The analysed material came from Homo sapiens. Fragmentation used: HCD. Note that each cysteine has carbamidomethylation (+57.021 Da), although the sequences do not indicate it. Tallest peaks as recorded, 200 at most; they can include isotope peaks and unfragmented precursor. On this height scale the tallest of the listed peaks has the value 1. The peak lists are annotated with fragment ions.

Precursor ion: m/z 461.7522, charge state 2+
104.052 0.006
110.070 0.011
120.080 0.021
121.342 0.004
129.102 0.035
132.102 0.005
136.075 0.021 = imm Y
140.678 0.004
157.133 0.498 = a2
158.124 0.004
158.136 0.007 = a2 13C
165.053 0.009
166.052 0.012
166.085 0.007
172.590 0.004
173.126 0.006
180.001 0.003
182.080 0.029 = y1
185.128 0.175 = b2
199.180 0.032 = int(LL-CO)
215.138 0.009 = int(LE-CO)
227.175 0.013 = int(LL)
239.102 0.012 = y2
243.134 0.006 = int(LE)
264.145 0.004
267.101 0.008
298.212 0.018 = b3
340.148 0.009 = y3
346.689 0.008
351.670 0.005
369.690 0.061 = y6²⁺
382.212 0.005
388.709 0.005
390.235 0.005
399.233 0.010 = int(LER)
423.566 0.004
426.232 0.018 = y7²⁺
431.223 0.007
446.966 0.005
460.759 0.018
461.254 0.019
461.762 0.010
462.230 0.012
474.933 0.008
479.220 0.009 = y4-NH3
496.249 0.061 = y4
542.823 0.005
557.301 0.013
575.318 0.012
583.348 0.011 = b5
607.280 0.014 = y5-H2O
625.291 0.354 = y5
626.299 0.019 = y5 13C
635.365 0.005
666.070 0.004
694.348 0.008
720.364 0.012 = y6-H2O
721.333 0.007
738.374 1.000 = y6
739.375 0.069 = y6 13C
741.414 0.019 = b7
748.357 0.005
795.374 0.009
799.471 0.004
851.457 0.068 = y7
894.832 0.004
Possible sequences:
* ALLERTGY, confident
Theoretical neutral mass: 921.4920 Da
Error: -2.3 ppm
Neutral mass: 921.490 Da
Order taken from the database: none